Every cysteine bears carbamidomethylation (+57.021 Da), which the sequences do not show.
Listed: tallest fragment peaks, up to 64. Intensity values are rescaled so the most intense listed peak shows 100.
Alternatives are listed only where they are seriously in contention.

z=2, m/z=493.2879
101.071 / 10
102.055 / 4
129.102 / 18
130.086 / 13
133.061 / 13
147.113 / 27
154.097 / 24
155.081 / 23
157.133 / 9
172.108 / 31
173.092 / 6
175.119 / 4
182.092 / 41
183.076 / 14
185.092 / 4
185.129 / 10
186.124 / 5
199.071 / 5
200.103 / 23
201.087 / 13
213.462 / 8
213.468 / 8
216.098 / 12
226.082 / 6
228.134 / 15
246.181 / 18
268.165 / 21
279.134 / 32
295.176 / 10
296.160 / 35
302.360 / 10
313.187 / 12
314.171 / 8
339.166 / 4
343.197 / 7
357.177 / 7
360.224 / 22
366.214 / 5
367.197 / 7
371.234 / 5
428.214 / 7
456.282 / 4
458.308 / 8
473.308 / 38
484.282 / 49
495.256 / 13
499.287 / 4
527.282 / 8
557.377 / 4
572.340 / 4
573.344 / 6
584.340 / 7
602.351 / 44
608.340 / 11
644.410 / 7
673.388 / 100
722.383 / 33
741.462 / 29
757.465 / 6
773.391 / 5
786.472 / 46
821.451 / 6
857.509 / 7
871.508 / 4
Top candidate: QAIAELNVK
Estimated probability: 99%
Alternatives: none close
Modified residues: none | Elemental formula: C43H76N12O14 | Bond coverage: 8 of 8 | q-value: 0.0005 | Order not shown by the fragments: none
Annotated peaks: 101.071 (a1), 102.055 (immonium E), 129.102 (y1-H2O), 130.086 (y1-NH3), 147.113 (y1), 157.133 (internal-AI-CO), 172.108 (a2), 173.092 (internal-AE-CO), 182.092 (b2-H2O), 183.076 (b2-NH3), 185.129 (internal-AI), 200.103 (b2), 201.087 (internal-AE), 228.134 (internal-LN), 246.181 (y2), 295.176 (b3-H2O), 296.160 (b3-NH3), 313.187 (b3), 314.171 (internal-IAE), 339.166 (internal-ELN-H2O), 343.197 (y3-NH3), 357.177 (internal-ELN), 360.224 (y3), 366.214 (b4-H2O), 367.197 (b4-NH3), 428.214 (internal-AELN), 456.282 (y4-NH3), 473.308 (y4), 484.282 (precursor-H2O^2), 495.256 (b5-H2O), 584.340 (y5-H2O), 602.351 (y5), 608.340 (b6-H2O), 673.388 (y6), 722.383 (b7-H2O), 786.472 (y7), 821.451 (b8-H2O), 857.509 (y8)

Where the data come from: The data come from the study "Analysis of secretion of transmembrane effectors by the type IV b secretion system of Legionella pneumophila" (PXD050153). Species sampled: Legionella pneumophila. Proteins were proteolysed with trypsin. MS/MS on Q Exactive, fragmentation by HCD.